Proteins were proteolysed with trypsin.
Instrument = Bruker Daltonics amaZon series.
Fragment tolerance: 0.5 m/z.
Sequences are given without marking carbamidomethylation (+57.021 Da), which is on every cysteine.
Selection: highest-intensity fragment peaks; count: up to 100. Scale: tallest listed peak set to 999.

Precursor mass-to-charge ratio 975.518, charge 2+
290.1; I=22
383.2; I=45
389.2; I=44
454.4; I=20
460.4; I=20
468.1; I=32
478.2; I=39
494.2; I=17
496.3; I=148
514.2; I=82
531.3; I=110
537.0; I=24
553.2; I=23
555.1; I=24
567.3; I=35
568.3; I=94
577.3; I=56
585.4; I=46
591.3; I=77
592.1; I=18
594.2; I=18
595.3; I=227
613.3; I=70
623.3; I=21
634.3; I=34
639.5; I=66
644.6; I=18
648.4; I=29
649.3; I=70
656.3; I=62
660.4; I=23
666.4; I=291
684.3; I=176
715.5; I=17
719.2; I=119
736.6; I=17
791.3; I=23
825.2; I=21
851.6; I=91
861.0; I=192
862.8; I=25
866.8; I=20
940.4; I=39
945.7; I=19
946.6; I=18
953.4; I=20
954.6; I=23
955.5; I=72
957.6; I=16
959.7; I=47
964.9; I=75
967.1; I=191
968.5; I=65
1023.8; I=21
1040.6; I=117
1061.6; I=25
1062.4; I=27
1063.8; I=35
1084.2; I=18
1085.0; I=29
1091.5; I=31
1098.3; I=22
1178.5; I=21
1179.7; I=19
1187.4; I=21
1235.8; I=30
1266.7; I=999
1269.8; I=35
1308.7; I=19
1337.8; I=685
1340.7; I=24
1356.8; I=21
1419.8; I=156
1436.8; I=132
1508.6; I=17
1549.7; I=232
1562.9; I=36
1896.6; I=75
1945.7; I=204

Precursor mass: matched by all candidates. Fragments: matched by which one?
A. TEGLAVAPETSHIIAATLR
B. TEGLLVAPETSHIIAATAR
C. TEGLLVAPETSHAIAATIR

Best fit: C

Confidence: 0.99
Identified fragments: {"b4-H2O": 383.2, "y3": 389.2, "y4": 460.4, "b5-H2O": 496.3, "b5": 514.2, "y5": 531.3, "b6-H2O": 595.3, "b6": 613.3, "y6": 644.6, "a7": 656.3, "b7-H2O": 666.4, "b7": 684.3, "y7": 715.5, "y14++": 719.2, "y17-H2O++": 851.6, "y17++": 861.0, "y10": 1040.6, "b12": 1235.8, "y12": 1266.7, "y13": 1337.8, "b14": 1419.8, "y14": 1436.8, "y15": 1549.7}